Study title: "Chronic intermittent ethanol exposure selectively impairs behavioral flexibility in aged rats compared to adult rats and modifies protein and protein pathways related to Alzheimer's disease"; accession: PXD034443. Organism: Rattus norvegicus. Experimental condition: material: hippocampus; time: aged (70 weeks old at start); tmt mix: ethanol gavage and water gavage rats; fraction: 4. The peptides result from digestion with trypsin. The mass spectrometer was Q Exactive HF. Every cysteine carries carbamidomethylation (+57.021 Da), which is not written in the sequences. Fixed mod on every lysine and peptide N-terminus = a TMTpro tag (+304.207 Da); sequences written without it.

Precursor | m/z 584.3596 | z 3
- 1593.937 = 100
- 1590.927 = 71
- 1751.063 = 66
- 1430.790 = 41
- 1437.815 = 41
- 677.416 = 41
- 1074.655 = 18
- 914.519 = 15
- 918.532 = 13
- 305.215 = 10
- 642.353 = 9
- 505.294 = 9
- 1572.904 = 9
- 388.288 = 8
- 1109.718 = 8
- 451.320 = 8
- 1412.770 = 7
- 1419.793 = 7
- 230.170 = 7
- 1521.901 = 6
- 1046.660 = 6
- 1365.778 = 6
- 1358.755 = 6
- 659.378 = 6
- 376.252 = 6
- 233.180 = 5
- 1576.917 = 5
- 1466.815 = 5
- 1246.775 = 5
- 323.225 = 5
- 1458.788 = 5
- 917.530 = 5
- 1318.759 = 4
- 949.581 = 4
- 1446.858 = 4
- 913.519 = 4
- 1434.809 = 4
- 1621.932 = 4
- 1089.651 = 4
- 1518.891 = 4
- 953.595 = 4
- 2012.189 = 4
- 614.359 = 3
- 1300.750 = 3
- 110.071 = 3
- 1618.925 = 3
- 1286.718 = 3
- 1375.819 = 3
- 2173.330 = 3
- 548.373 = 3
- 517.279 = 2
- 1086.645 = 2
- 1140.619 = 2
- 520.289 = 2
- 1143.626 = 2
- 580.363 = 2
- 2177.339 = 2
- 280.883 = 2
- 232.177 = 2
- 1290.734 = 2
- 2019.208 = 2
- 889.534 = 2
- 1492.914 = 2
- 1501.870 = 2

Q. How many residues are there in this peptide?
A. Residues: 7.

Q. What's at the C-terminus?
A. K = lysine.

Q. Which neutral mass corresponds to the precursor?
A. Subtract 1.00728 from the m/z and multiply the result by 3: 1750.057 Da.

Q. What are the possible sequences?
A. AEHKPEK (confidence 0.99)

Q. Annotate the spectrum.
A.
  451.320 y1
  580.363 y2
  677.416 y3
  1109.718 y4
  1246.775 y5
  1375.819 y6
  376.252 b1
  505.294 b2
  642.353 b3
  1074.655 b4
  1300.750 b6
  614.359 a3
  1046.660 a4
  1751.063 prec
  110.071 imm(H)
  305.215 whole tag

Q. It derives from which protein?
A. Dedicator of cytokinesis 10 (Dock10, A0ABK0KZN9), residues 153 to 159.

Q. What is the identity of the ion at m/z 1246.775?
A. m/z 1246.775 is identified as y5, representing the last 5 residues (HKPEK), charge 1+.

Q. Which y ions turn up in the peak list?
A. y1, y2, y3, y4, y5 and y6.

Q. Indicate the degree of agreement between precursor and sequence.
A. That is an error of +0.6 ppm, since the calculated m/z is 584.3592.